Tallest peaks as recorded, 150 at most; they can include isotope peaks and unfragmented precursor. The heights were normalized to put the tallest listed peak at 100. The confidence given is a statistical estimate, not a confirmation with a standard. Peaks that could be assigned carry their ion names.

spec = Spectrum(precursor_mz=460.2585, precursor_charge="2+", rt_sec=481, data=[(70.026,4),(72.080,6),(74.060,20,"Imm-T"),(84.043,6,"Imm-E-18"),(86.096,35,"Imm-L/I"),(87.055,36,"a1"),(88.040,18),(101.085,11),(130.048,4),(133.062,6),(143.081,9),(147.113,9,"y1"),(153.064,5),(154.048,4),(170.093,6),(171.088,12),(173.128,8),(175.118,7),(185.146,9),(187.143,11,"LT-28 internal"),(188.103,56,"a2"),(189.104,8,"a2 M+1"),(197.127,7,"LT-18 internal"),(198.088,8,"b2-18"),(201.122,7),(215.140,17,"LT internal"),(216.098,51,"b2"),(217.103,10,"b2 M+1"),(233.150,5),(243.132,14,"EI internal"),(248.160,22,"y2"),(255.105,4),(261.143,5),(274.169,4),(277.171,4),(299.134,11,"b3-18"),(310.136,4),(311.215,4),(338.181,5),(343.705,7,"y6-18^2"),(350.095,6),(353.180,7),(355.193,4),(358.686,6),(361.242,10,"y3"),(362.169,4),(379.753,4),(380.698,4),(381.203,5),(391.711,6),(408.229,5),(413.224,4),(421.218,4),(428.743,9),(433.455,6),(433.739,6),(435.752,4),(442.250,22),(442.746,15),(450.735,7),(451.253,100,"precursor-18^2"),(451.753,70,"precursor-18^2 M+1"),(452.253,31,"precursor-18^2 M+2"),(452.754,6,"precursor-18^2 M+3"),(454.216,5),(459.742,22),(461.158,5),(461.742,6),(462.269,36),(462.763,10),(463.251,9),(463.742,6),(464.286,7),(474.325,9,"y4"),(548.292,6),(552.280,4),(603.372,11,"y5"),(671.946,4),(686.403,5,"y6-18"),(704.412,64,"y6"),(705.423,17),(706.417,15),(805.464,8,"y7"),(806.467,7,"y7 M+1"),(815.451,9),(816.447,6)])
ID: NTTEILTK
Match confidence: confident
Other candidates: n/a
Modifications: none
Formula: C39H70N10O15
Explained intensity: 59%
Bond coverage: 7 of 7
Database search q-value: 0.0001
Taxon: Methylotuvimicrobium alcaliphilum
Observed mass: 918.502 Da

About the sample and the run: Biological source: Methylotuvimicrobium alcaliphilum 20Z. Conditions of this sample: material: cells; medium: Pi medium with methane. The protease here was trypsin. Spectrometer: 6550 iFunnel Q-TOF LC/MS.